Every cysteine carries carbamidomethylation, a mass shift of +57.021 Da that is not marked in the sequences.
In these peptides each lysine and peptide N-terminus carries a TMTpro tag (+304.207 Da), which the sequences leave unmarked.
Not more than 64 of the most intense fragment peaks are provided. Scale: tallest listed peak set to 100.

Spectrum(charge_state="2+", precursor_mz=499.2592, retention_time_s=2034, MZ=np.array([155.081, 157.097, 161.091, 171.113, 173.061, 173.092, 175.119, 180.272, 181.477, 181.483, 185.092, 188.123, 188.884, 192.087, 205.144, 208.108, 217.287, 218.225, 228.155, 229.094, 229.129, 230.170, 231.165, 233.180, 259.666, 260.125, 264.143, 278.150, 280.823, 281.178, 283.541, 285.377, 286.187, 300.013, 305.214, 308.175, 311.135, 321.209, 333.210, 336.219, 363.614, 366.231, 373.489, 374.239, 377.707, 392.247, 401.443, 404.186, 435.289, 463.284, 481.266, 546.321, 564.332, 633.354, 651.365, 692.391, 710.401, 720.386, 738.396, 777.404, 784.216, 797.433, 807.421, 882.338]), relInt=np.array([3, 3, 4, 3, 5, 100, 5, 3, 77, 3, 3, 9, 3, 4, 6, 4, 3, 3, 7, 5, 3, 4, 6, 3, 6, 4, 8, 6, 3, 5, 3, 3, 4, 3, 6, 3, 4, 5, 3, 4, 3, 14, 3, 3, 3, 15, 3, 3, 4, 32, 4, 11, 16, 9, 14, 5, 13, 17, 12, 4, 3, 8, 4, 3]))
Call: SATSSSPG
Est. probability: 99%
Modifications: only the fixed ones | Chemical formula: C34[13C]7H69N9[15N]2O17 | Mass error: -1.0 ppm | Matched intensity: 49% | Bonds covered: 6 of 7 | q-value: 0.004 | Specificity: one end was not made by the enzyme
Assignments:
m/z 155.08: y2-H2O
m/z 157.10: int(SP-CO)
m/z 173.09: y2
m/z 185.09: int(SP)
m/z 260.13: y3
m/z 305.21: intact tag
m/z 392.25: b1
m/z 435.29: a2
m/z 463.28: b2
m/z 546.32: b3-H2O
m/z 564.33: b3
m/z 633.35: b4-H2O
m/z 651.37: b4
m/z 710.40: a5
m/z 720.39: b5-H2O
m/z 738.40: b5
m/z 807.42: b6-H2O

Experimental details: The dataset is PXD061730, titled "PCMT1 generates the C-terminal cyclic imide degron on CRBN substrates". Species listed for the study: Homo sapiens and Mus musculus. The digesting enzyme was trypsin. MS instrument: Orbitrap Eclipse | fragmentation: HCD.